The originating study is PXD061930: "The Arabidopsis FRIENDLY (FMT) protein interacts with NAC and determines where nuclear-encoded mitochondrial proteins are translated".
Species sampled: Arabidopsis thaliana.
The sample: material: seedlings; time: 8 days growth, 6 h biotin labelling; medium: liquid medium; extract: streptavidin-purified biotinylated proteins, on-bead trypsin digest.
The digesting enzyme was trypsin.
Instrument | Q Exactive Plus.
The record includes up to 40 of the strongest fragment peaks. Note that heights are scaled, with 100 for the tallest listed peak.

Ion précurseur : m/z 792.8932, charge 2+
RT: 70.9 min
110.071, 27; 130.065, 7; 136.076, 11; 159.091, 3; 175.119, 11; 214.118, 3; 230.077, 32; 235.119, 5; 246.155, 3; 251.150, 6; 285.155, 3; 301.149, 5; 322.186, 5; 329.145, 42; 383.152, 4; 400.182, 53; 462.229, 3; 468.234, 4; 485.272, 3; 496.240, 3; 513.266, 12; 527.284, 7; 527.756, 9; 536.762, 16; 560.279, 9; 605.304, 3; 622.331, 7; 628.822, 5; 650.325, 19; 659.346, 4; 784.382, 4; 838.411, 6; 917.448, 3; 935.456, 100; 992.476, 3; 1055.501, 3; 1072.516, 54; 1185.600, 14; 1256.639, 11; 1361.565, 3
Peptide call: DNVAIHPTQFASER, 0.99
Modified residues: none
Chemical formula: C68H105N21O23
Share of listed intensity explained: 90%
Cleavages seen: 8 of 13
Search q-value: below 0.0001
Neutral mass: 1583.772 Da
Ion assignments:
110.07	immonium H
175.12	y1
214.12	int. NV
230.08	b2
235.12	int. HP
251.15	int. IH
285.16	int. NVA
301.15	a3
322.19	int. AIH
329.15	b3
383.15	b4-NH3
400.18	b4
462.23	y4
468.23	y8++
485.27	a5
496.24	b5-NH3
513.27	b5
527.76	y9-H2O++
536.76	y9++
622.33	a6
628.82	y11++
650.33	b6
784.38	precursor-NH3++
838.41	y7
917.45	y8-H2O
935.46	y8
1072.52	y9
1185.60	y10
1256.64	y11